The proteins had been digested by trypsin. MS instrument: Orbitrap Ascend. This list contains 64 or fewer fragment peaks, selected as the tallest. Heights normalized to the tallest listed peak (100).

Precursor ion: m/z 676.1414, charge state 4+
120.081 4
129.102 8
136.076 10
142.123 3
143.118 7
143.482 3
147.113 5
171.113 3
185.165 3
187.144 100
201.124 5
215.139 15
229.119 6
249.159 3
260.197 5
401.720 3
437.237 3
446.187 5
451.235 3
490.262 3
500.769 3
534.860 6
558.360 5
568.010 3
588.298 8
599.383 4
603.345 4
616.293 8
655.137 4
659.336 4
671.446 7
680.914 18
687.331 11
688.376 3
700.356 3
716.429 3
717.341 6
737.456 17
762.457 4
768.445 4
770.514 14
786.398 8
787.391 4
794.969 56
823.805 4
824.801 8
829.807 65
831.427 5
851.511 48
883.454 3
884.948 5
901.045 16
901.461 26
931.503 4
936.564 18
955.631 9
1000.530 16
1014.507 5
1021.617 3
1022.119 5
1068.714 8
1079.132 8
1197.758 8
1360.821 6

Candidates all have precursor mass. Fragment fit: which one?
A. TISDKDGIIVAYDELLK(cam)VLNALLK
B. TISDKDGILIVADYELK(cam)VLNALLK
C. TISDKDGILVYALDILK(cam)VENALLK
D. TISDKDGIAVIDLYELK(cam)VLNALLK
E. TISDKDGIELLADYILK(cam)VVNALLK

D (TISDKDGIAVIDLYELK(cam)VLNALLK).

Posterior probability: 90%
Interpreted peaks: {"129.102": "y1-H2O", "136.076": "Y immonium", "143.118": "int. GI-CO", "147.113": "y1", "171.113": "int. GI", "187.144": "y3^2+", "201.124": "int. IS", "215.139": "b2", "229.119": "int. ID", "260.197": "y2", "446.187": "int. SDKD", "451.235": "b9^2+", "500.769": "b10^2+", "534.860": "y9^2+", "558.360": "y5", "568.010": "y14^3+", "599.383": "y10^2+", "671.446": "y6", "680.914": "y11^2+", "717.341": "b7", "737.456": "y12^2+", "762.457": "y20^3+", "770.514": "y7", "794.969": "y13^2+", "829.807": "y22^3+", "851.511": "y14^2+", "883.454": "b9-H2O", "901.045": "y15^2+", "901.461": "b9", "936.564": "y16^2+", "955.631": "y8", "1000.530": "b10", "1021.617": "y18^2+", "1022.119": "y18^2+ isotope", "1068.714": "y9", "1079.132": "y19^2+", "1197.758": "y10", "1360.821": "y11"}